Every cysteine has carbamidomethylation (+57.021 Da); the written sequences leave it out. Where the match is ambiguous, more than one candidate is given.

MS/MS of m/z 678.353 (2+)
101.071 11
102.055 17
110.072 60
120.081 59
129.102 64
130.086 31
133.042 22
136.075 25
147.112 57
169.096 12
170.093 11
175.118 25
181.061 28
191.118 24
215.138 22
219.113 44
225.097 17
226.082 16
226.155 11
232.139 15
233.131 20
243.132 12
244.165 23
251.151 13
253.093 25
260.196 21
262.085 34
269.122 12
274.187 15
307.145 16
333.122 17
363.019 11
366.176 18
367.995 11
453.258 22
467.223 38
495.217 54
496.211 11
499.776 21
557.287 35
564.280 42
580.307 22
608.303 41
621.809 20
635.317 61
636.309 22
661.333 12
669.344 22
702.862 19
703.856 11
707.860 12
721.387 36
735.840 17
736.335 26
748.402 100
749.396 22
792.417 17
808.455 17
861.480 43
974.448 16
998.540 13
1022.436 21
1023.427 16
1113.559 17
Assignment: LEDHLLAGSCLK (confident)
PTMs: only the fixed ones
Chemical formula: C58H98N16O19S
Protein: Probable helicase senataxin (SETX, Q7Z333)
Position in protein: 679-690
Labelled peaks: 102.06 is immonium E; 110.07 is immonium H; 129.10 is y1-H2O+; 130.09 is y1-NH3+; 133.04 is immonium C(cam); 147.11 is y1+; 215.14 is a2+; 225.10 is internal DH-CO; 243.13 is b2+; 251.15 is internal HL; 253.09 is internal DH; 260.20 is y2+; 366.18 is internal DHL; 467.22 is a4+; 495.22 is b4+; 499.78 is y9++; 557.29 is y10++; 564.28 is y5+; 580.31 is a5+; 608.30 is b5+; 621.81 is y11++; 635.32 is y6+; 669.34 is precursor-H2O++; 721.39 is b6+; 748.40 is y7+; 749.40 is y7+ isotope; 792.42 is b7+; 861.48 is y8+; 998.54 is y9+; 1113.56 is y10+

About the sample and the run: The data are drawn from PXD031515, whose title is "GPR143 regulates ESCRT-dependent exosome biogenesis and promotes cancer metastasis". The sample is from Homo sapiens. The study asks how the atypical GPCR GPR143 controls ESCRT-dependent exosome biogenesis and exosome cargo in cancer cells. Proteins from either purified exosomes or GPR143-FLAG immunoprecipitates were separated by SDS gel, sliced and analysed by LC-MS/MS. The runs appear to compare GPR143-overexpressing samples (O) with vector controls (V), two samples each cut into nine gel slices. Data acquired on Q Exactive.